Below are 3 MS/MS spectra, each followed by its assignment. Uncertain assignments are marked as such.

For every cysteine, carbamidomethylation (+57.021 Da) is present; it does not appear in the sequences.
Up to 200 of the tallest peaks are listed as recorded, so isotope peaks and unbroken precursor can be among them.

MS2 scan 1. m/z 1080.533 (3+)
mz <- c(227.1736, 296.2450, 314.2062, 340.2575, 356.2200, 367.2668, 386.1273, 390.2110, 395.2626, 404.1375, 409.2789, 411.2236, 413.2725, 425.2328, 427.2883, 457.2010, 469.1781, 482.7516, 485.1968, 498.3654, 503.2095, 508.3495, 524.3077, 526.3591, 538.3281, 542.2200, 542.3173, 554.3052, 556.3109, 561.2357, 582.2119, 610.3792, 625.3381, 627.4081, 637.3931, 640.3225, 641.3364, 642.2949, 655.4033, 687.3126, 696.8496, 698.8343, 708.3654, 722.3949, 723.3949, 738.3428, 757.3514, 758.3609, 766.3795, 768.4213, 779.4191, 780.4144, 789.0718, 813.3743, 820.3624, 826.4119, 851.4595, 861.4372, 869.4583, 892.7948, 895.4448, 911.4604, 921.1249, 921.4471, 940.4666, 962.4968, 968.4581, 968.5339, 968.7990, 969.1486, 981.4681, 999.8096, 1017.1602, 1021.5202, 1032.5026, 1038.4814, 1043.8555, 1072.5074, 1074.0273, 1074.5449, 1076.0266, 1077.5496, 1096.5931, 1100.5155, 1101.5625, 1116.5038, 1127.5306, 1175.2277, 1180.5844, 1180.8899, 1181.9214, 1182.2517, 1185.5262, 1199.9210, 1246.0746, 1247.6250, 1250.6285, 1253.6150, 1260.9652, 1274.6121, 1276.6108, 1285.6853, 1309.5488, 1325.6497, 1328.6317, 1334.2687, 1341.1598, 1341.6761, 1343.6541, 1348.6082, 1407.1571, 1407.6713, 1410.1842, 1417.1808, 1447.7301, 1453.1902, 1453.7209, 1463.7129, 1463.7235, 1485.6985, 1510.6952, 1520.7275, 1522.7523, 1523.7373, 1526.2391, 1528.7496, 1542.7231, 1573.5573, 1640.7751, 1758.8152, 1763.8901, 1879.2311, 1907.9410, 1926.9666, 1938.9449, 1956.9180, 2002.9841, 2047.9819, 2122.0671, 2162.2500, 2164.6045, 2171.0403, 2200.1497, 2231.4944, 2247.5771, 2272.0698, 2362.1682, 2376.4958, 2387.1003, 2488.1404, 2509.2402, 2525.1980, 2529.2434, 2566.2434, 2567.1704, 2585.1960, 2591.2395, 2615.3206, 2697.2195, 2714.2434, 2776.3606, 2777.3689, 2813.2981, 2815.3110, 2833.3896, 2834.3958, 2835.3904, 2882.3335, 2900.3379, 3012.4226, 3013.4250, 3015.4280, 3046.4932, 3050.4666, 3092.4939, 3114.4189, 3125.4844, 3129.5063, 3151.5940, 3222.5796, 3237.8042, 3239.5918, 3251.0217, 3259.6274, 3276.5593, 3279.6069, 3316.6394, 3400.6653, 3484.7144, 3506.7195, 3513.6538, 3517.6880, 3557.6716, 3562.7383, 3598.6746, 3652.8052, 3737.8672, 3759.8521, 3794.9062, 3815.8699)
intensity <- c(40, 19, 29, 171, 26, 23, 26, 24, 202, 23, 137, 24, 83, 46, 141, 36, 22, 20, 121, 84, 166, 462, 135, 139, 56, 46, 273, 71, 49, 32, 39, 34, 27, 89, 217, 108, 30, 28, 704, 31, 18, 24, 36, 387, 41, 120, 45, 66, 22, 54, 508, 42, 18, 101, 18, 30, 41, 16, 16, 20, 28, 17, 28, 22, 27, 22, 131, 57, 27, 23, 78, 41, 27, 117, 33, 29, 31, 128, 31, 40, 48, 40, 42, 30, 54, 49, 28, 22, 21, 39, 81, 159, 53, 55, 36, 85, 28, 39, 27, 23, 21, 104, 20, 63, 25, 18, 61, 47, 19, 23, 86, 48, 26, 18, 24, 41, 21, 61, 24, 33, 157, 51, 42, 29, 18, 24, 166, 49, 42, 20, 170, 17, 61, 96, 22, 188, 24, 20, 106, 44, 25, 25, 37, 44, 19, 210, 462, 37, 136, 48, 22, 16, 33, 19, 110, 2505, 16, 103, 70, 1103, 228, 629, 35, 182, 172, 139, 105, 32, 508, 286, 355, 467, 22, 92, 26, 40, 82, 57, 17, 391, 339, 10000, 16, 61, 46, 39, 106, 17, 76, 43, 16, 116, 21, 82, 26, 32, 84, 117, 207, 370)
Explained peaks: y_5 = 640.3225 | y_6 +K = 768.4213 | y_10 = 1325.6497 | y_14 = 1763.8901 | y_15 +Y = 1926.9666 | y_17(2+) +GC = 1072.5074 | y_18 +Q = 2272.0698 | y_19 +D = 2387.1003 | y_20 +T = 2488.1404 | y_21 +P = 2585.1960 | y_22 +E = 2714.2434 | y_23 +V = 2813.2981 | y_23(2+) = 1407.1571 | y_24 +S = 2900.3379 | b_2 +IL = 227.1736 | b_3 +L = 340.2575 | b_4 +S = 427.2883 | b_5 +V = 526.3591 | b_6 +E = 655.4033 | b_9 +PTD = 968.5339 | b_10 +Q = 1096.5931 | y_19-NH3(2+) = 1185.5262 | y_21-H2O = 2567.1704 | y_22-NH3 = 2697.2195 | y_22-H2O(2+) = 1348.6082 | y_24-H2O = 2882.3335 | b_4-H2O = 409.2789 | b_5-H2O = 508.3495 | b_6-H2O = 637.3931 | b_19-H2O(2+) = 1074.0273 | a_5 = 498.3654 | a_6 = 627.4081 | parent-H2O(3+) = 1074.5449 | parent = 3239.5918 | internal-LLS = 314.2062
Matches:
#1 ILLSVEPTDQGCYPLNNHLFCKPCHVK	probable

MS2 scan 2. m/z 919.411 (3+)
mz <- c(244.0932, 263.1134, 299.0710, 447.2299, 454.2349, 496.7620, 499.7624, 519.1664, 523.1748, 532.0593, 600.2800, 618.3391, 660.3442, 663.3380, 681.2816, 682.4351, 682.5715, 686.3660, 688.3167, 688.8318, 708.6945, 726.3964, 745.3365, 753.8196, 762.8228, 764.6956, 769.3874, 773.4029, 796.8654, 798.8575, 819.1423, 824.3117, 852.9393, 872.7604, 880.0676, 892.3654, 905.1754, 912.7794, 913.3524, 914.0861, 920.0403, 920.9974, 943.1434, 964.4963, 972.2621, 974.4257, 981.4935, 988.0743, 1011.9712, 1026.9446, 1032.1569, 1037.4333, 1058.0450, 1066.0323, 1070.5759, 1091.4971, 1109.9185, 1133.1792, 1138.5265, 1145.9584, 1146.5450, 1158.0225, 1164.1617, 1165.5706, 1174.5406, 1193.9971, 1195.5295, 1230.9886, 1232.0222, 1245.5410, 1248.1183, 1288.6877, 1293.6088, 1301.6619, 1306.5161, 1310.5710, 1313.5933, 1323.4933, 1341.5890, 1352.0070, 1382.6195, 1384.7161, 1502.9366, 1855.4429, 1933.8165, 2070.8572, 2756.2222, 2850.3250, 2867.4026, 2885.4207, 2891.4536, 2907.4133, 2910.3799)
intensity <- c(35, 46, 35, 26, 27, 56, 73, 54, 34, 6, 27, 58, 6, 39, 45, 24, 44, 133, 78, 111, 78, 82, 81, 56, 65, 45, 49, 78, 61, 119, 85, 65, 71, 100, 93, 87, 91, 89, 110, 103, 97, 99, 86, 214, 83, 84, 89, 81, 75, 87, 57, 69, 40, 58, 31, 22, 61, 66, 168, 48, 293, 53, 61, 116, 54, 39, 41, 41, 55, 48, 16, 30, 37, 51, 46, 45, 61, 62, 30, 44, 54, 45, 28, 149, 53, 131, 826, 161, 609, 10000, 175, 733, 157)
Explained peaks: y_3 +WNK = 447.2299 | y_6 +PAA = 686.3660 | y_7 +S = 773.4029 | y_10 +YDS = 1138.5265 | y_15(2+) = 798.8575 | y_22(2+) = 1193.9971 | b_13(2+) = 688.3167 | b_14(2+) +N = 745.3365 | b_19 = 2070.8572 | b_11-H2O(2+) = 600.2800 | b_19-H2O(2+) = 1026.9446 | parent = 2756.2222
Matches:
#1 IKQCLEDSDAGASNEYDSSPAAWNK	possible

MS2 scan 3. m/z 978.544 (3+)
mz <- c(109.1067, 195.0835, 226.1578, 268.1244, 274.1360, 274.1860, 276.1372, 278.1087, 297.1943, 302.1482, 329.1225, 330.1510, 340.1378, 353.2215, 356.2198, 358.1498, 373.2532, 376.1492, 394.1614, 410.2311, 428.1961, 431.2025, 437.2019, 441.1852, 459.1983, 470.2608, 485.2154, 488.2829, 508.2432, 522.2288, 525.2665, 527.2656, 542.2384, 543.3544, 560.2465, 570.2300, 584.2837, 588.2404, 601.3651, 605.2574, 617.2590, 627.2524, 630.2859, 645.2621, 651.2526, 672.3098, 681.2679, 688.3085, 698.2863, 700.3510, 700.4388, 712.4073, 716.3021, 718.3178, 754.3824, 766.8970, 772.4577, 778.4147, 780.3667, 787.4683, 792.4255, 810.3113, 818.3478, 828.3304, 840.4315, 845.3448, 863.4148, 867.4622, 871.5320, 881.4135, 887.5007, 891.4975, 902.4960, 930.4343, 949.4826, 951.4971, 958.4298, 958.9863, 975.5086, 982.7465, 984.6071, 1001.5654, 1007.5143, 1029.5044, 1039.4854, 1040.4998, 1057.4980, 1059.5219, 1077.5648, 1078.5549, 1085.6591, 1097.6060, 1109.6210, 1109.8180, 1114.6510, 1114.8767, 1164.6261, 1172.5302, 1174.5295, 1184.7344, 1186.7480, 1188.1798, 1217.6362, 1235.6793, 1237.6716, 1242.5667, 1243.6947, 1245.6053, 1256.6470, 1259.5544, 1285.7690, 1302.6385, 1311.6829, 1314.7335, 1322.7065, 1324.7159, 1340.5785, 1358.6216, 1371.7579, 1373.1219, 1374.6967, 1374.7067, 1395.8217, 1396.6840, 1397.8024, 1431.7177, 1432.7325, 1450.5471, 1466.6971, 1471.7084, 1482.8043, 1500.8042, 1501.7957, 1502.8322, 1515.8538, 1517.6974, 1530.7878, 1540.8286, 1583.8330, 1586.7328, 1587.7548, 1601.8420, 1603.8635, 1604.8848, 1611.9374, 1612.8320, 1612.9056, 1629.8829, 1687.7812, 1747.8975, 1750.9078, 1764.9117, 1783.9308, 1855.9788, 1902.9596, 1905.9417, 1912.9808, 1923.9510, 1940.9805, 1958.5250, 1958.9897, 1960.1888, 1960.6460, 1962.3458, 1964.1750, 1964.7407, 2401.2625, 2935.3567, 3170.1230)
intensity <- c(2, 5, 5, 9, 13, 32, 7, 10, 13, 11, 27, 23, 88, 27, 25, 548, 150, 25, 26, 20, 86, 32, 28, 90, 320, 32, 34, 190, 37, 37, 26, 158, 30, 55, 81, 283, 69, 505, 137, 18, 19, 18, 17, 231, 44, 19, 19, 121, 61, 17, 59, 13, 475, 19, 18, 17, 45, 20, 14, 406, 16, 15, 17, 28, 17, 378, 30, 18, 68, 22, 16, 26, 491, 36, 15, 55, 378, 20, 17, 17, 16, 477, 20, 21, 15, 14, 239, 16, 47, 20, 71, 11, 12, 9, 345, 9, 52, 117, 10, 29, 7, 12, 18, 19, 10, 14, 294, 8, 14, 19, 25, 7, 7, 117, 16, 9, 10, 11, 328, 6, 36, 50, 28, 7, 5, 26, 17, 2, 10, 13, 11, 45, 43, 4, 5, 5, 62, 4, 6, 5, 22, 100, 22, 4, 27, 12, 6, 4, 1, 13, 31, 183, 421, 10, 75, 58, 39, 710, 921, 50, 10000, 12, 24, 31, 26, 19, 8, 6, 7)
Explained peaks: y_5 = 543.3544 | y_7 +TQ = 772.4577 | y_8 +V = 871.5320 | y_9 +L = 984.6071 | y_10 +T = 1085.6591 | y_11 +V = 1184.7344 | y_12 +T = 1285.7690 | y_15 +PTQ = 1611.9374 | b_5 = 525.2665 | b_8 +PGL = 792.4255 | b_12 = 1164.6261 | b_13 +A = 1235.6793 | b_14 +S = 1322.7065 | y_13-H2O = 1395.8217 | b_4-NH3 = 437.2019 | b_5-NH3 = 508.2432 | b_13-H2O = 1217.6362
Matches:
#1 QPDLAPGLTTIGASPTQTVTLVTQPVVTK	possible

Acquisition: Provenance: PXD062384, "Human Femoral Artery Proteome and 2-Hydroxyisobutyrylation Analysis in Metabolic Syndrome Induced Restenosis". Sample from Homo sapiens. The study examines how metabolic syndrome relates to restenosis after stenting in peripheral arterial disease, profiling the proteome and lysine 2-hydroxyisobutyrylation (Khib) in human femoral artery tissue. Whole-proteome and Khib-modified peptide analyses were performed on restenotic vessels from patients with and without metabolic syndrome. The protein sample was treated with trypsin for digestion. These spectra were measured on timsTOF Pro. Fragment peaks have been charge-reduced to 1+ wherever their charge could be determined.